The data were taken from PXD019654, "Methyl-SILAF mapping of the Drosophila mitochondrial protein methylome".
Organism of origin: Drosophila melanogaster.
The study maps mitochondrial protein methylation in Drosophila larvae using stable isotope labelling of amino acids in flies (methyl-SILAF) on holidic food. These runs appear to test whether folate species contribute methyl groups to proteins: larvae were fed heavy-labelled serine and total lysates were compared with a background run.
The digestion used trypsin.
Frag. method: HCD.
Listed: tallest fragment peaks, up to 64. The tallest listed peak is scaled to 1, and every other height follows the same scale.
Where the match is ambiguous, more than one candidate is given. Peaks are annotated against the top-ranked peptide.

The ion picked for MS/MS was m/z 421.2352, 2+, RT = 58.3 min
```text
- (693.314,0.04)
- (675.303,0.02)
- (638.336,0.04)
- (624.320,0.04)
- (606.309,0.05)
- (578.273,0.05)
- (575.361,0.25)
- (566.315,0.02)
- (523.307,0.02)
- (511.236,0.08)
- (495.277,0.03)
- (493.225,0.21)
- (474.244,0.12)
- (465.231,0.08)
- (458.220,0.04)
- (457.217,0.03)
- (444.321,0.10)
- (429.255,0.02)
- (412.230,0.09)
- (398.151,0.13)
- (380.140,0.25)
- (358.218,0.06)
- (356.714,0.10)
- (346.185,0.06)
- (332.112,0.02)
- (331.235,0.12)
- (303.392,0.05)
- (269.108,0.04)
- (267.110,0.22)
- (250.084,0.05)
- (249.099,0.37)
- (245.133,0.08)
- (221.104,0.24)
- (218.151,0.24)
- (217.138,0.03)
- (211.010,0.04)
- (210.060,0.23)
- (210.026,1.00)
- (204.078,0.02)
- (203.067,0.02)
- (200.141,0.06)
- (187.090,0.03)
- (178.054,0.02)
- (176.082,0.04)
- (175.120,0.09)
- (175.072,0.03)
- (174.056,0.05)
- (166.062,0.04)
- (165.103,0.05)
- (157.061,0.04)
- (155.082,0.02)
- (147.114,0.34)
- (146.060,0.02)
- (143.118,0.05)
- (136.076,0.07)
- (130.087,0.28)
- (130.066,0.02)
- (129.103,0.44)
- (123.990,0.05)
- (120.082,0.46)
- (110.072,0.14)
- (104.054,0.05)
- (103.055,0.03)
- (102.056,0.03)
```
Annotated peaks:
| m/z | ion |
|---|---|
| 102.056 | a_1 |
| 104.054 | immonium M |
| 110.072 | immonium H |
| 129.103 | y_1-H2O |
| 130.087 | y_1-NH3 |
| 147.114 | y_1 |
| 200.141 | y_2-H2O |
| 217.138 | internal ML-CO |
| 218.151 | y_2 |
| 245.133 | internal ML |
| 249.099 | b_2-H2O |
| 267.110 | b_2 |
| 269.108 | internal HM |
| 331.235 | y_3 |
| 356.714 | y_6++ |
| 358.218 | internal MLL |
| 380.140 | b_3-H2O |
| 398.151 | b_3 |
| 412.230 | precursor-H2O++ |
| 429.255 | internal MLLA |
| 444.321 | y_4 |
| 493.225 | b_4-H2O |
| 495.277 | internal HMLL |
| 511.236 | b_4 |
| 575.361 | y_5 |
| 606.309 | b_5-H2O |
| 624.320 | b_5 |
Top hit: EHMLLAK
How sure: 0.99
Modifications: none; Formula: C37H64N10O10S; Bond coverage: 6 of 6; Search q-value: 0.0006; Neutral mass: 840.456 Da; Residues whose order the peaks leave open: none